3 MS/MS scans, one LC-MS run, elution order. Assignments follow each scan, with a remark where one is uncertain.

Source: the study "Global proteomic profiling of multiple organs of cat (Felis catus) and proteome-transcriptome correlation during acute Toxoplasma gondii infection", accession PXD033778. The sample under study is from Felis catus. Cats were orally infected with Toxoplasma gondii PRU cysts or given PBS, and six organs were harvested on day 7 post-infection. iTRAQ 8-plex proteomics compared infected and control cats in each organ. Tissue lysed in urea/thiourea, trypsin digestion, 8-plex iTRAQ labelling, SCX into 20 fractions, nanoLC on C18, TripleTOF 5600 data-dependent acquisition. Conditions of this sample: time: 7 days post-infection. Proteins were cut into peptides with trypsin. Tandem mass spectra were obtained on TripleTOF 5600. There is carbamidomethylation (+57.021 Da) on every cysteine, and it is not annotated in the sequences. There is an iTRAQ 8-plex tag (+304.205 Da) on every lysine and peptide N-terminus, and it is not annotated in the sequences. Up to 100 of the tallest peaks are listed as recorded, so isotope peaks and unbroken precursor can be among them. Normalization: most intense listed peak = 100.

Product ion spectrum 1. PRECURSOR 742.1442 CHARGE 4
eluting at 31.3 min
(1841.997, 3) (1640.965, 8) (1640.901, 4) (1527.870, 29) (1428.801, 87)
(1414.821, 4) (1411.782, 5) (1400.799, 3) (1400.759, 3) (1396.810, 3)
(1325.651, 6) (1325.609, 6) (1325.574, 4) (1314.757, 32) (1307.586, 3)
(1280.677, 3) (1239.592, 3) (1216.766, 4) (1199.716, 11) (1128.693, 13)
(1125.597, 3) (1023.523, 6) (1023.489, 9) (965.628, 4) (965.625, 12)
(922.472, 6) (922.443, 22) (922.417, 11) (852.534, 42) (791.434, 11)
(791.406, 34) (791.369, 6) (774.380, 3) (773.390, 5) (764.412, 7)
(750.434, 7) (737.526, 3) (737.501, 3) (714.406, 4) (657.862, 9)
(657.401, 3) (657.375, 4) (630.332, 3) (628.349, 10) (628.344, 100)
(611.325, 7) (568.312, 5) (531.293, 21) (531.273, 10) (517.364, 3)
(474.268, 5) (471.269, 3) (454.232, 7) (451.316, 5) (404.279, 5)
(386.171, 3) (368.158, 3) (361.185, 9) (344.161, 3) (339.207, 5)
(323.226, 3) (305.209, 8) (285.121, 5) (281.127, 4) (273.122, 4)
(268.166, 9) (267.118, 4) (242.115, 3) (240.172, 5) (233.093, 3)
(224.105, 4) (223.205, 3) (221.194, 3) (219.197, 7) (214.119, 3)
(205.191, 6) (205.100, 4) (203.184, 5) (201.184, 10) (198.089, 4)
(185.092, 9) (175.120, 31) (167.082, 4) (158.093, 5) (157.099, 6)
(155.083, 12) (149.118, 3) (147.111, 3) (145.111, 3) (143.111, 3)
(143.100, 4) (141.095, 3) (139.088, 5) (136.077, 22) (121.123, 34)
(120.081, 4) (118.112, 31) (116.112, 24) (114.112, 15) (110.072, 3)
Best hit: unknown

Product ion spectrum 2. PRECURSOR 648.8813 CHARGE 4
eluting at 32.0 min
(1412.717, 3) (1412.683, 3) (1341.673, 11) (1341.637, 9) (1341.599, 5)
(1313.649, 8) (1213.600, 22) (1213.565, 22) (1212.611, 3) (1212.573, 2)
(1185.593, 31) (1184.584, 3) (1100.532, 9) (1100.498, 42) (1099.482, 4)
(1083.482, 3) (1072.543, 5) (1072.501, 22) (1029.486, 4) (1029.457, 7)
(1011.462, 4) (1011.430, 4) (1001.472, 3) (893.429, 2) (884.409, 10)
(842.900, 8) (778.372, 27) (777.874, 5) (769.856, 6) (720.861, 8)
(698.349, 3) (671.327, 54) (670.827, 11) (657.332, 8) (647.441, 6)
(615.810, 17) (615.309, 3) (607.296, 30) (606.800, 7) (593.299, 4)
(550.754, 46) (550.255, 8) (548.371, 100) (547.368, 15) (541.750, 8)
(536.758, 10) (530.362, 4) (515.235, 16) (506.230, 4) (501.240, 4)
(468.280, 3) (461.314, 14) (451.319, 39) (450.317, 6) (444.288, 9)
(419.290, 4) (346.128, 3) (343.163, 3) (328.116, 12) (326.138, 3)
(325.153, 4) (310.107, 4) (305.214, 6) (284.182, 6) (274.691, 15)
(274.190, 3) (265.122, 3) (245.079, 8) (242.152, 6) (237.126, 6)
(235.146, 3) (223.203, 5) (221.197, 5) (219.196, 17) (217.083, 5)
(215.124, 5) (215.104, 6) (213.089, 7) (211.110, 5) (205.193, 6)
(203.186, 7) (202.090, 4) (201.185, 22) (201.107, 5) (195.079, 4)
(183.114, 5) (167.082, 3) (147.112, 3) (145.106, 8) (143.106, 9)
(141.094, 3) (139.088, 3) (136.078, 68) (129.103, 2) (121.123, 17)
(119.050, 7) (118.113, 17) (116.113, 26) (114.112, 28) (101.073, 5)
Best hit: no reliable match

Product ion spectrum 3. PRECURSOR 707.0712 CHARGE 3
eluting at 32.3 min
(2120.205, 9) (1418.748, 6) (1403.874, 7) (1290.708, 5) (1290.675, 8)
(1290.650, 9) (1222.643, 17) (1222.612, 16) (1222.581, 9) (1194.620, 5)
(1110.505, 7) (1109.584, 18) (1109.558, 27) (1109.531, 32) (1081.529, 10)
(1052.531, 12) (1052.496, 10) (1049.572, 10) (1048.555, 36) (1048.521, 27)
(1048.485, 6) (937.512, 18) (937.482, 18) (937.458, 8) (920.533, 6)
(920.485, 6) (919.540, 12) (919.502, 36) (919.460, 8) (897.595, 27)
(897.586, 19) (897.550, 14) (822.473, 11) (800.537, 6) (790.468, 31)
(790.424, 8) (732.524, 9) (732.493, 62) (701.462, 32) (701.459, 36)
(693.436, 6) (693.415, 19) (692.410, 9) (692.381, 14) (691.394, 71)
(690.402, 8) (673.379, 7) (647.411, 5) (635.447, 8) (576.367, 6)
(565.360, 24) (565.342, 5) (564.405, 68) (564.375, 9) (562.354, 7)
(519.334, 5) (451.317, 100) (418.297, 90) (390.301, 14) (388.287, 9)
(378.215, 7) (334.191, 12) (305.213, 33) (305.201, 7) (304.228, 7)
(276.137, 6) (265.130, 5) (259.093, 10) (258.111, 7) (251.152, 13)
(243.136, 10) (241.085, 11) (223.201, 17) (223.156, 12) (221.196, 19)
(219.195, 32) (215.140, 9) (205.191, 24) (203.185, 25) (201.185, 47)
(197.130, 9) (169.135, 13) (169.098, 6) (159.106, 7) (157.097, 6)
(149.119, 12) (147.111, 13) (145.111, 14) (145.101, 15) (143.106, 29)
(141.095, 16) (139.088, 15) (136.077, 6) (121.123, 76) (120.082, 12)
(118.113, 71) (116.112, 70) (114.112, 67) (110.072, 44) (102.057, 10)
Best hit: not identified